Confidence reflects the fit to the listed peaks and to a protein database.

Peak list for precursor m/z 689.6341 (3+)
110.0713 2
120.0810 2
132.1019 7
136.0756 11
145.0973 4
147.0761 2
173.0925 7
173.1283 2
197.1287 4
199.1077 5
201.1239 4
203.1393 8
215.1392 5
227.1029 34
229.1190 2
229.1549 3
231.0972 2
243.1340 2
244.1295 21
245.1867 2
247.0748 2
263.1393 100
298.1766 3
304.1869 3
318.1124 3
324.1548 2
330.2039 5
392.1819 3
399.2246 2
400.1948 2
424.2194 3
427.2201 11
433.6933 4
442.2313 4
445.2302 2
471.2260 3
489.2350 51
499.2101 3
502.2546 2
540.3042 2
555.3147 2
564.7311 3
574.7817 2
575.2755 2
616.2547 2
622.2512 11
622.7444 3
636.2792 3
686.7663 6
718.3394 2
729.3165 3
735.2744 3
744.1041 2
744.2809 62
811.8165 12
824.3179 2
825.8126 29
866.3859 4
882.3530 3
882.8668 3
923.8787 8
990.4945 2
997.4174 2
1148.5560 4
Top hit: RAGDEEAHMMDEDYLTAL
Certainty: 50%
Other candidates: RAGDEEAHMMDEDYITAL [50%]
The I/L forms fit the peaks equally well.
Peak labels (top candidate): 132.10 y1 | 203.14 y2 | 304.19 y3 | 400.19 b4 | 729.32 b7 | 433.69 b8^2+ | 997.42 b9 | 499.21 b9^2+ | 564.73 b10^2+ | 622.25 b11^2+ | 686.77 b12^2+ | 744.28 b13^2+ | 825.81 b14^2+ | 882.35 b15^2+ | 882.87 y15-H2O^2+ | 735.27 b13-H2O^2+ | 923.88 b16-H2O^2+ | 392.18 int(DYL) | 110.07 imm H | 136.08 imm Y

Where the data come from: The sample: organism: Desulfofundulus kuznetsovii; strain: TPOSR; material: cells; genotype: wild type; treatment: electron donor: lactate (control); dose: 20 mM; time: mid-exponential phase; setting: 55 °C. Digest: trypsin. Note that the data were acquired on Orbitrap Exploris 480 with HCD fragmentation.